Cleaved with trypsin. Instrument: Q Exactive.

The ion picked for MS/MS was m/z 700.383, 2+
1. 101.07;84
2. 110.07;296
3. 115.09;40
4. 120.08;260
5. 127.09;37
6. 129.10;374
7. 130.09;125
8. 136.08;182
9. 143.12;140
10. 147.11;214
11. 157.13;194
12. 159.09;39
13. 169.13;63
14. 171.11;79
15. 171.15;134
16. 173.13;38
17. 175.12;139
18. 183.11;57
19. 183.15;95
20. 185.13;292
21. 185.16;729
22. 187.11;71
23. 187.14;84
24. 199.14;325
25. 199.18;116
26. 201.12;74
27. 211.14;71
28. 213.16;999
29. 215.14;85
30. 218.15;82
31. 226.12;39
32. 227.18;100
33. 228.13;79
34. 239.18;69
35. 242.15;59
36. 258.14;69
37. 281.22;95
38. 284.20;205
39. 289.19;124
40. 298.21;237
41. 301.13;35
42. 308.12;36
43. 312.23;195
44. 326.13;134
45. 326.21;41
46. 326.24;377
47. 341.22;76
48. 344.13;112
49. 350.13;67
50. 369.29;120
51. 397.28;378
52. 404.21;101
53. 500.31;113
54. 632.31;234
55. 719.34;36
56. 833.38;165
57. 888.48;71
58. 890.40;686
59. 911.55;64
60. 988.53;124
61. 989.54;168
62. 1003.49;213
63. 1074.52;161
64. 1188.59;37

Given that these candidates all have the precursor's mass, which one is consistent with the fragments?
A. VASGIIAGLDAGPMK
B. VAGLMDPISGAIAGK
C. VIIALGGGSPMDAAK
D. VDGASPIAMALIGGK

C, peptide VIIALGGGSPMDAAK.

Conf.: very strong, 99%
Peak assignments:
147.11,y(1) +K
218.15,y(2) +A
289.19,y(3) +A
404.21,y(4) +D
632.31,y(6) +PM
719.34,y(7) +S
833.38,y(9) +GG
890.40,y(10) +G
1003.49,y(11) +L
1074.52,y(12) +A
213.16,b(2) +VI
326.24,b(3) +I
397.28,b(4) +A
129.10,y(1)-H2O
130.09,y(1)-NH3
201.12,y(2)-NH3
185.16,a(2)
369.29,a(4)
143.12,internal LG-CO
157.13,internal IA-CO
171.11,internal LG
185.13,internal IA
199.18,internal II-CO
227.18,internal II
228.13,internal LGG
242.15,internal ALG
298.21,internal IIA
344.13,internal PMD